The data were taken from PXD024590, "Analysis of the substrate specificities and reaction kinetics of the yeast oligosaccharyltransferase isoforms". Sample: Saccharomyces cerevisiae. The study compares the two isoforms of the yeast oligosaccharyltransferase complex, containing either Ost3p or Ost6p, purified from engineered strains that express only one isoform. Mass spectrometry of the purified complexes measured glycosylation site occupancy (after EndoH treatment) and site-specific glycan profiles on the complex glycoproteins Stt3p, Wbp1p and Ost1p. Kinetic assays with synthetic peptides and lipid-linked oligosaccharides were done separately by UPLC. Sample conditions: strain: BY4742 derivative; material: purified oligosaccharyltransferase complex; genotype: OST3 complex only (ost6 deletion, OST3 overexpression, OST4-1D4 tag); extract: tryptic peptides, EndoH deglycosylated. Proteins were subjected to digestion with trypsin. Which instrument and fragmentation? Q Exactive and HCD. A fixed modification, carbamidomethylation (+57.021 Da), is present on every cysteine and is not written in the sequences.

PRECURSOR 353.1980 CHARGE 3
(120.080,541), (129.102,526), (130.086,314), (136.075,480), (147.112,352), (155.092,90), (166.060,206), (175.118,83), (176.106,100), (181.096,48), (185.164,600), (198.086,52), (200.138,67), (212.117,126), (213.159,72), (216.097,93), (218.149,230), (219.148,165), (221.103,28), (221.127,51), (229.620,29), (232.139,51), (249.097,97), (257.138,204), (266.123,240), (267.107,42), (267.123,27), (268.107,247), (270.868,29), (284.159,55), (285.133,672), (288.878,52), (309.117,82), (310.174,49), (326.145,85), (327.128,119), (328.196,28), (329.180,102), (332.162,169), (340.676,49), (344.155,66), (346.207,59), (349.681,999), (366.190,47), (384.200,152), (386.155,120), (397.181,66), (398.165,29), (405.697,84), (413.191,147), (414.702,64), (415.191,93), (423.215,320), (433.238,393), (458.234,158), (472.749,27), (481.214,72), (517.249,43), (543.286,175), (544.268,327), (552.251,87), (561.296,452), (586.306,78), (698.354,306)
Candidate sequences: {"LVFHQSQAK": "99%"}
Modified residues: none
Molecular formula: C48H76N14O13
Theoretical neutral mass: 1056.5716 Da
Error: +0.5 ppm
Share of listed intensity explained: 72%
Backbone bonds with an ion: 8 of 8
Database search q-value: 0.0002
Source protein: Low affinity vacuolar monovalent cation/H(+) antiporter (VNX1, P42839)
Residues the ladder does not order: none
Fragment assignments:
(120.080,541) Imm-F, (129.102,526) y1-H2O, (130.086,314) y1-NH3, (136.075,480) unknown, (147.112,352) y1, (155.092,90) unknown, (166.060,206) unknown, (175.118,83) unknown, (176.106,100) unknown, (181.096,48) unknown, (185.164,600) a2, (198.086,52) internal QS-H2O, (200.138,67) y2-H2O, (212.117,126) unknown, (213.159,72) b2, (216.097,93) internal QS, (218.149,230) y2, (219.148,165) unknown, (221.103,28) unknown, (221.127,51) unknown, (229.620,29) unknown, (232.139,51) unknown, (249.097,97) unknown, (257.138,204) internal FH-CO, (266.123,240) internal HQ, (267.107,42) unknown, (267.123,27) unknown, (268.107,247) unknown, (270.868,29) unknown, (284.159,55) unknown, (285.133,672) internal FH, (288.878,52) unknown, (309.117,82) unknown, (310.174,49) unknown, (326.145,85) internal QSQ-H2O, (327.128,119) unknown, (328.196,28) y3-H2O, (329.180,102) y3-NH3, (332.162,169) unknown, (340.676,49) y6-H2O++, (344.155,66) internal QSQ, (346.207,59) y3, (349.681,999) y6++, (366.190,47) unknown, (384.200,152) internal VFH, (386.155,120) unknown, (397.181,66) unknown, (398.165,29) unknown, (405.697,84) unknown, (413.191,147) internal FHQ, (414.702,64) y7-NH3++, (415.191,93) internal QSQA, (423.215,320) y7++, (433.238,393) y4, (458.234,158) unknown, (472.749,27) y8++, (481.214,72) internal HQSQ, (517.249,43) unknown, (543.286,175) y5-H2O, (544.268,327) y5-NH3, (552.251,87) unknown, (561.296,452) y5, (586.306,78) unknown, (698.354,306) y6